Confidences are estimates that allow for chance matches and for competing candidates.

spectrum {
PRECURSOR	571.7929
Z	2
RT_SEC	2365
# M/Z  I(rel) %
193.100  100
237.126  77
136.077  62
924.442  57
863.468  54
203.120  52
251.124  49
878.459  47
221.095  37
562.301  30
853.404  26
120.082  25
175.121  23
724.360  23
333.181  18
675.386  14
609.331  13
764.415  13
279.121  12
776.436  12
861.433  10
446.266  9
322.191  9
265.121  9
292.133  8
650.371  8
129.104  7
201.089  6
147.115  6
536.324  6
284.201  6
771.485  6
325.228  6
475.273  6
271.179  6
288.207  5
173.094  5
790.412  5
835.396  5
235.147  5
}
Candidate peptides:
* TYNNNTIFR (confidence 0.99)
PTMs: none; Matched intensity: 33%; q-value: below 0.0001; Observed mass: 1141.571 Da; Order taken from the database: T1-Y2, T6-I7
What each peak is: 120.082 = immonium F; 136.077 = immonium Y; 175.121 = y1; 237.126 = a2; 265.121 = b2; 322.191 = y2; 536.324 = y4; 650.371 = y5; 764.415 = y6; 861.433 = y7-NH3; 878.459 = y7
Probable second peptide in the scan: GYAEDYLGEK (2+), giving 147.115 = y1; 221.095 = b2; 292.133 = b3; 333.181 = y3; 446.266 = y4; 609.331 = y5; 724.360 = y6; 853.404 = y7; 924.442 = y8

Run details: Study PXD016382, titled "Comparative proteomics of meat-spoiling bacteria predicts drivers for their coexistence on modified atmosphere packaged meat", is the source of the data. Experimental condition: material: bacterial cells; medium: meat simulation medium; time: exponential growth phase. Digestion enzyme: trypsin. Precursors were fragmented using HCD; instrument: Q Exactive HF-X.